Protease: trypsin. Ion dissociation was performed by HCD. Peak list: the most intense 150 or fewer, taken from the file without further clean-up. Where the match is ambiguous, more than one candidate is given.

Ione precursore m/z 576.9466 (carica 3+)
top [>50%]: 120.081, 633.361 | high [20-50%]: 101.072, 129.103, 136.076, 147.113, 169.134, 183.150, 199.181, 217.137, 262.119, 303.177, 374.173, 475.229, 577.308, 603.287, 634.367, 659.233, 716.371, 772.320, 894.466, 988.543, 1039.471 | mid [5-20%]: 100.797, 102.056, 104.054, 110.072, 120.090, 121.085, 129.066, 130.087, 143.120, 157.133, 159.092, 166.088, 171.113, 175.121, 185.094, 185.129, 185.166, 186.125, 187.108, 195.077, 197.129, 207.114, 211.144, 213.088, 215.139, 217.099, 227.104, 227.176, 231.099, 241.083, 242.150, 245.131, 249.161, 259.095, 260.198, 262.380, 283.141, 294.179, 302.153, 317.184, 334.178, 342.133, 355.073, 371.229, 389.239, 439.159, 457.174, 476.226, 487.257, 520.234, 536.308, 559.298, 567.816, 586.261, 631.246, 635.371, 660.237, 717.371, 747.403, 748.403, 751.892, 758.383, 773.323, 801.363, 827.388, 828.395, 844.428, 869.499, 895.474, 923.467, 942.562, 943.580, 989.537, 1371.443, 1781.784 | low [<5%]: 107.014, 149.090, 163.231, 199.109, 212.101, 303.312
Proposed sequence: DPEMGEIIQLQGDQR
Confidence in the match: 0.99
Mods: none; Formula: C71H117N21O27S; Calculated monoisotopic mass: 1727.8148 Da; Cleavages seen: 10 of 14; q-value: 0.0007; Observed mass: 1727.818 Da; Order not shown by the fragments: D1-P2, M4-E6, G12-D13
Peak assignments: 101.072 = Q immonium, 102.056 = E immonium, 104.054 = M immonium, 175.121 = y1, 185.094 = a2, 195.077 = b2-H2O, 213.088 = b2, 303.177 = y2, 342.133 = b3, 475.229 = y4, 586.261 = y5-NH3, 603.287 = y5, 631.246 = a6, 659.233 = b6, 660.237 = b6 isotope, 716.371 = y6, 717.371 = y6 isotope, 772.320 = b7, 773.323 = b7 isotope, 844.428 = y7